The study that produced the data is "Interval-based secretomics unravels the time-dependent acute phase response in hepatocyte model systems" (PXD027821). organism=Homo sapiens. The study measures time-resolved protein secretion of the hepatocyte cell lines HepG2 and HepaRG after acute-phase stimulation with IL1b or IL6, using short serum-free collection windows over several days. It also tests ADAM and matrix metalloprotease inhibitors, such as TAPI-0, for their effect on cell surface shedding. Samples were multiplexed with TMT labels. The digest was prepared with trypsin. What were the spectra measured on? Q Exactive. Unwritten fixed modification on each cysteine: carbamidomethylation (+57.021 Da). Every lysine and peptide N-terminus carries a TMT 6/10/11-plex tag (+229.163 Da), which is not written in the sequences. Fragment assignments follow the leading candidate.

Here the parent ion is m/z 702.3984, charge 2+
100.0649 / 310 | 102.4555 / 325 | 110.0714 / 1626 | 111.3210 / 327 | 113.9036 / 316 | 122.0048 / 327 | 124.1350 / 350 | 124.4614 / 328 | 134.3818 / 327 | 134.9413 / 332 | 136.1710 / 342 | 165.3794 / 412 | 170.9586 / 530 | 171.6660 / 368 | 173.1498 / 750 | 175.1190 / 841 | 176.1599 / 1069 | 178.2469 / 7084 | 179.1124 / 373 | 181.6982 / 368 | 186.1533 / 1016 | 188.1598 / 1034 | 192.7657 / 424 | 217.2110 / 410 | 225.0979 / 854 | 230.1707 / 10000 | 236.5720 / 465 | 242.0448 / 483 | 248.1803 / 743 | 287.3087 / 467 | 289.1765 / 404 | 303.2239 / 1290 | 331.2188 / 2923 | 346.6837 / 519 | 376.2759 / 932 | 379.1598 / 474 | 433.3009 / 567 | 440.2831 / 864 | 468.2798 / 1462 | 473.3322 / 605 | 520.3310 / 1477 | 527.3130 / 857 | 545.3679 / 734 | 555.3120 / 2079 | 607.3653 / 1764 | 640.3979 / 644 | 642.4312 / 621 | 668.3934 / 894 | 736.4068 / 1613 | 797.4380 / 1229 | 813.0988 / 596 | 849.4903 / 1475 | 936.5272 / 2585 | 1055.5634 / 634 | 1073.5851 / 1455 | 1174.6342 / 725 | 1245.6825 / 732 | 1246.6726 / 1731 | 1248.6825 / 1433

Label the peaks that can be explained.
376.2759 is y1+ +K; 433.3009 is y2+ +G; 520.3310 is y3+ +S; 607.3653 is y4+ +S; 736.4068 is y5+ +E; 849.4903 is y6+ +I; 936.5272 is y7+ +S; 1073.5851 is y8+ +H; 331.2188 is b1+ +T; 468.2798 is b2+ +H; 555.3120 is b3+ +S; 668.3934 is b4+ +I; 797.4380 is b5+ +E; 1055.5634 is y8-H2O+; 303.2239 is a1+; 440.2831 is a2+; 527.3130 is a3+; 640.3979 is a4+; 110.0714 is imm. H; 230.1707 is tag ion

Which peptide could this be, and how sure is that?
THSIESSGK
Reliability: 99%
Other contenders: nothing close

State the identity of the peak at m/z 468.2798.
That peak, m/z 468.2798, is b2+: the first 2 residues (TH), charge 1+.

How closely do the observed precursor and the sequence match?
Error 0.0 ppm vs. calculated m/z 702.3984.

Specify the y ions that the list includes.
y1, y2, y3, y4, y5, y6, y7 and y8.